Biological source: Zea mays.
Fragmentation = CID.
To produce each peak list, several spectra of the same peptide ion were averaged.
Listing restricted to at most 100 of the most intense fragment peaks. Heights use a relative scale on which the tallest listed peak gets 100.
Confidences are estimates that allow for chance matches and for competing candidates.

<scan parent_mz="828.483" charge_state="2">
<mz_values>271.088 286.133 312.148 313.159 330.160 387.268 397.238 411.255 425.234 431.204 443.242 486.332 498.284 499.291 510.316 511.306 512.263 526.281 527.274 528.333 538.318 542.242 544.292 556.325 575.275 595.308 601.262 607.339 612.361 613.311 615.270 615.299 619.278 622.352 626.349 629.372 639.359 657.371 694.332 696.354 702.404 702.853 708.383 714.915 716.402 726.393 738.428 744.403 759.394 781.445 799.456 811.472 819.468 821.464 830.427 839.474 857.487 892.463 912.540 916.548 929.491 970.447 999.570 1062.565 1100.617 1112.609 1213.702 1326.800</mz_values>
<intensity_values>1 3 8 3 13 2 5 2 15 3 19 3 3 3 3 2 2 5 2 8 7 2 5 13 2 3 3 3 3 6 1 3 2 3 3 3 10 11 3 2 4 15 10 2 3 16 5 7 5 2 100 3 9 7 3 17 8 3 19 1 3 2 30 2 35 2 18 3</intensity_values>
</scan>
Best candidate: LDTILTSIPTDVVLR
P(correct): 0.99
Other contenders: n/a
Modifications: none
Formula: C74H130N18O24
Monoisotopic mass: 1654.9505 Da
Share of listed intensity explained: 72%
Annotation: y3 at 387.27 | y4 at 486.33 | y6 at 702.40 | y7 at 799.46 | y8 at 912.54 | y9 at 999.57 | y10 at 1100.62 | y11 at 1213.70 | b3 at 330.16 | b4 at 443.24 | b5 at 556.33 | b6 at 657.37 | b7 at 744.40 | b8 at 857.49 | y7-H2O at 781.45 | b3-H2O at 312.15 | b4-H2O at 425.23 | b5-H2O at 538.32 | b6-H2O at 639.36 | b7-H2O at 726.39 | b8-H2O at 839.47 | a5 at 528.33 | a6 at 629.37 | a7 at 716.40 | precursor-H2O^2+ at 819.47 | PTDVV internal at 512.26